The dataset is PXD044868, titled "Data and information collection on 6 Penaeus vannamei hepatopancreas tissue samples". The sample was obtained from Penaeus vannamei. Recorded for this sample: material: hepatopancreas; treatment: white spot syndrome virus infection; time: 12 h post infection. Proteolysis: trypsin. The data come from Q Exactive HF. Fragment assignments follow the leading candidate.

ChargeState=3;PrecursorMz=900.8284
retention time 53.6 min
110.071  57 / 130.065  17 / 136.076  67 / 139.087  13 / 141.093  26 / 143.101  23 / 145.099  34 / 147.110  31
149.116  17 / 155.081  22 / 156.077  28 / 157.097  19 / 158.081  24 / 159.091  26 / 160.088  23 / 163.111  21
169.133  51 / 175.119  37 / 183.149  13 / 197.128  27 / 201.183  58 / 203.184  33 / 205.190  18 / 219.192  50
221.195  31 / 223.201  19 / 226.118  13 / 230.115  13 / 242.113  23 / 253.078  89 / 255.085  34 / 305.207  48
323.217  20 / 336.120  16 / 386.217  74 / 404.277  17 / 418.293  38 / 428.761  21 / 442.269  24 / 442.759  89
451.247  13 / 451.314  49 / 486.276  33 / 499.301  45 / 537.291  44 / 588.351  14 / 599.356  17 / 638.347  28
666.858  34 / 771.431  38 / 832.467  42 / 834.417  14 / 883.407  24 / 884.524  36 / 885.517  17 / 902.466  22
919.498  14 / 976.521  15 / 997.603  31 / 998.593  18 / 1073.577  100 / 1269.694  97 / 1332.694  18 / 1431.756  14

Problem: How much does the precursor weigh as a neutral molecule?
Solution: Take the m/z, subtract 1.00728, multiply what remains by 3, and you get 2699.463 Da.

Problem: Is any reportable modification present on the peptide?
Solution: Yes, the peptide carries an iTRAQ 8-plex tag on the N-terminus.

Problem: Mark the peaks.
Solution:
mz,ion
175.119,y1
588.351,y5
832.467,y7
919.498,y8
976.521,y9
1073.577,y10
537.291,y10++
1269.694,y12
442.269,b1
771.431,b4
386.217,b4++
884.524,b5
442.759,b5++
997.603,b6
499.301,b6++
638.347,b8++
1332.694,b9
666.858,b9++
1431.756,b10
902.466,y8-NH3
451.247,y8-H2O++
155.081,internal-PG
157.097,internal-GV
169.133,internal-VP-CO
197.128,internal-VP
242.113,internal-PGS
336.120,internal-YDG
110.071,imm H
136.076,imm Y

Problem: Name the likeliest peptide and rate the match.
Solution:
1. (itraq8)-HTIDLLYDGVPVPGSPFTVNVR, confident, 99%